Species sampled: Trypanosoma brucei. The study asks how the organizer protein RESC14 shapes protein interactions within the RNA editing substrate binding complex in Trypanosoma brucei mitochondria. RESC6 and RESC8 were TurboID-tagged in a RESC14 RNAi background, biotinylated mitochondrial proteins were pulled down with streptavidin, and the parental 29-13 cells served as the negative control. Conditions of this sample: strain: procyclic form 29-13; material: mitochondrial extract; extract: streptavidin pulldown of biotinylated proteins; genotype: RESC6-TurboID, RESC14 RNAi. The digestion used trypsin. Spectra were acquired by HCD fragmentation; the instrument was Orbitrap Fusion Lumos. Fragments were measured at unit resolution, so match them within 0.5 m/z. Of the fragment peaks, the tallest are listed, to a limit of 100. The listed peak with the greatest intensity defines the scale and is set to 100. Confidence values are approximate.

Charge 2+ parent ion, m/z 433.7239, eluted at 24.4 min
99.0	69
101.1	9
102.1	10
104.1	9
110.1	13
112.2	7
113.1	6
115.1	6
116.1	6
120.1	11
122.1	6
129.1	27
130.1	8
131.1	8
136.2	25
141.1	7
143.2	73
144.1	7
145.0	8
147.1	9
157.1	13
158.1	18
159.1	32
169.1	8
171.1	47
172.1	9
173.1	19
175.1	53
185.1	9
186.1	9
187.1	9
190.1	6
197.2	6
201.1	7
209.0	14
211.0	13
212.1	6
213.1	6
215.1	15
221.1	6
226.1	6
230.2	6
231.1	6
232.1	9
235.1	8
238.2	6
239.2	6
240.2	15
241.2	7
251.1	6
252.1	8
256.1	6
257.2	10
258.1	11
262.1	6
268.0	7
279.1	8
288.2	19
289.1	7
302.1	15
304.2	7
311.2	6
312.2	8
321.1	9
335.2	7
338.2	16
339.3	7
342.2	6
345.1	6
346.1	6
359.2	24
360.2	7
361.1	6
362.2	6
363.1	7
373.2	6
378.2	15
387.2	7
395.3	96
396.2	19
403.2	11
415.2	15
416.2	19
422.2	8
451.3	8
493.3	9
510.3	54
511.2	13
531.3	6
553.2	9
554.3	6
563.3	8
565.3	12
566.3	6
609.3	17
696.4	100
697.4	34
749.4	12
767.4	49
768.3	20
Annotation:
* 175.1 = y1
* 232.1 = y2
* 395.3 = y3
* 510.3 = y4
* 609.3 = y5
* 696.4 = y6
* 767.4 = y7
* 171.1 = b2
* 258.1 = b3
* 157.1 = y1-H2O
* 215.1 = y2-NH3
* 378.2 = y3-NH3
* 493.3 = y4-NH3
* 749.4 = y7-H2O
* 240.2 = b3-H2O
* 143.2 = a2
* 230.2 = a3
* 136.2 = imm. Y
* 396.2 = y3 iso1
* 511.2 = y4 iso1
* 697.4 = y6 iso1
* 768.3 = y7 iso1
Rank 1: VASVDYGR
Confidence: 99%
Lower-ranked matches: none in contention
Modified residues: none
Calculated monoisotopic mass: 865.4294 Da
Cleavages seen: 7 of 7
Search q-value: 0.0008
Protein: Uncharacterized protein (Tb08.5H5.720, Q57UI2)
Protein positions: 1485-1492
Protein's organism: Trypanosoma brucei
Order taken from the database: none